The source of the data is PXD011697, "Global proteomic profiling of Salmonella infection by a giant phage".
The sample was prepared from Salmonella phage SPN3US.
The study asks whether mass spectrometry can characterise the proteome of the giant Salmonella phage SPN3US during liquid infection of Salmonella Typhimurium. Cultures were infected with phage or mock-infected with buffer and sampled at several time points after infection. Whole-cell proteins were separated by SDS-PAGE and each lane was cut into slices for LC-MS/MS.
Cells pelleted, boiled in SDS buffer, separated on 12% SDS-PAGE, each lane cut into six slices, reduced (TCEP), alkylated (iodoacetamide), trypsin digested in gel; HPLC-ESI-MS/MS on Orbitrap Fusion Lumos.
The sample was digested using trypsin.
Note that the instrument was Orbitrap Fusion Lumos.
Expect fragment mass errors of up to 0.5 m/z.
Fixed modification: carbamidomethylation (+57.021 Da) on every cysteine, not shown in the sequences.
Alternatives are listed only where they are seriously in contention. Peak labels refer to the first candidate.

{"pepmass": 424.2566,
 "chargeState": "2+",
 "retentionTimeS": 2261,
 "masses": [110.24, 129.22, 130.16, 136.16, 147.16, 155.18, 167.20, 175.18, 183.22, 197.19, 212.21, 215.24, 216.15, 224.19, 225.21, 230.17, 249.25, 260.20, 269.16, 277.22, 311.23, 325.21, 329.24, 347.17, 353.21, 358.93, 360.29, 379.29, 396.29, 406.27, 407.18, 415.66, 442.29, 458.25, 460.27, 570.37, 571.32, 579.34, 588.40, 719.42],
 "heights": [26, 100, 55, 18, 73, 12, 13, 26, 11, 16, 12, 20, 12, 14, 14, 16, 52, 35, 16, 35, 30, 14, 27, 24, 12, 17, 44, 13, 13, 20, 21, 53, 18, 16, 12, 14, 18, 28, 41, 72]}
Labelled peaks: 147.16 = y1; 588.40 = y5; 719.42 = y6; 360.29 = y6^2+; 129.22 = y1-H2O; 458.25 = b4-NH3; 571.32 = b5-NH3; 260.20 = y2 or b2; 570.37 = b5-H2O or y5-H2O; 415.66 = prec-H2O^2+
Best match: KMNTLLK
Reliability: strong
Molecular formula: C37H70N10O10S | Calculated monoisotopic mass: 846.4997 Da | Matched intensity: 43% | Bonds covered: 3 of 6 | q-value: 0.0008